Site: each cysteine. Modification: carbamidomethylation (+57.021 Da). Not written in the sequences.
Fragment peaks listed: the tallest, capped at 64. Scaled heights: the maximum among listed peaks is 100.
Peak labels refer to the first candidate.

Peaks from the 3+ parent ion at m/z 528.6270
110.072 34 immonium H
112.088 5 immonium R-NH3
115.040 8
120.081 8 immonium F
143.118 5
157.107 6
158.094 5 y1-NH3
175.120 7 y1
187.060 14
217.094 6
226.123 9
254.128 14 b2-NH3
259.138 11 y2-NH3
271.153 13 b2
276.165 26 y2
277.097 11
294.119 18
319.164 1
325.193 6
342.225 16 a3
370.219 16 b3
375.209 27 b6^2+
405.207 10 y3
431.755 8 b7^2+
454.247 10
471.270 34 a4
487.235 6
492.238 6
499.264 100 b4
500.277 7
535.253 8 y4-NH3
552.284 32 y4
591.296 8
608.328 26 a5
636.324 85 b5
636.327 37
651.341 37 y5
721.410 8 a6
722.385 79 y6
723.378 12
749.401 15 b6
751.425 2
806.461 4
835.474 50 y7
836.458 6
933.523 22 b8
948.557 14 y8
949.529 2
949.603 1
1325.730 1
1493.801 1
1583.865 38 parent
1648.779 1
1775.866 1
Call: RNVEHLLAVFETR
Probability: 99%
Mods: none; Formula: C70H114N22O20; Monoisotopic mass: 1582.8580 Da; Explained intensity: 80%; Backbone bonds with an ion: 11 of 12; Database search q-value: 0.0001; Measured neutral mass: 1582.859 Da; Stretches of unproven order: R1-N2

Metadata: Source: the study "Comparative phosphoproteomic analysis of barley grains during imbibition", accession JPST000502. Proteins were cut into peptides with trypsin. Acquisition was done on TripleTOF 5600.